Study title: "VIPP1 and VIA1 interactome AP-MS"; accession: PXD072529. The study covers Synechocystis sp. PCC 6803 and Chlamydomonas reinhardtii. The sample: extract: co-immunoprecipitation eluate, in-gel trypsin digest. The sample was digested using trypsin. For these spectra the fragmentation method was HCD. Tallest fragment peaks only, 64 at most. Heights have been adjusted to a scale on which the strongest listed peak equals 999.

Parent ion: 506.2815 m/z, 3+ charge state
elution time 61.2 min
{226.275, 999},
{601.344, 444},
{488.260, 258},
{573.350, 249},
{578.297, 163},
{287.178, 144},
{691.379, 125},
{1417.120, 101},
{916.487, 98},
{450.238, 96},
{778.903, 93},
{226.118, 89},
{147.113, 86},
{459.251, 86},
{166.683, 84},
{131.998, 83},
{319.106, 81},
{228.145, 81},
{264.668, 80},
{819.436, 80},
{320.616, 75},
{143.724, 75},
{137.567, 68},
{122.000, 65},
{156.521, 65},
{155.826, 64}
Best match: ARPYLPQIC[Carbamidomethyl]GTIK
Confidence in the match: 99%
Runners-up: n/a
Mods: carbamidomethylation on C9
Chemical formula: C68H113N19O18S
Theoretical neutral mass: 1515.8232 Da
Precursor mass error: -0.3 ppm
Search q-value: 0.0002
Neutral mass: 1515.823 Da
Stretches of unproven order: A1-R2, P3-Y4, C9-I12
Annotated peaks: 147.113 y1; 578.297 y5; 691.379 y6; 819.436 y7; 916.487 y8; 228.145 b2; 488.260 b4; 601.344 b5; 450.238 y8-NH3++; 573.350 a5; 319.106 internal C[Carbamidomethyl]GT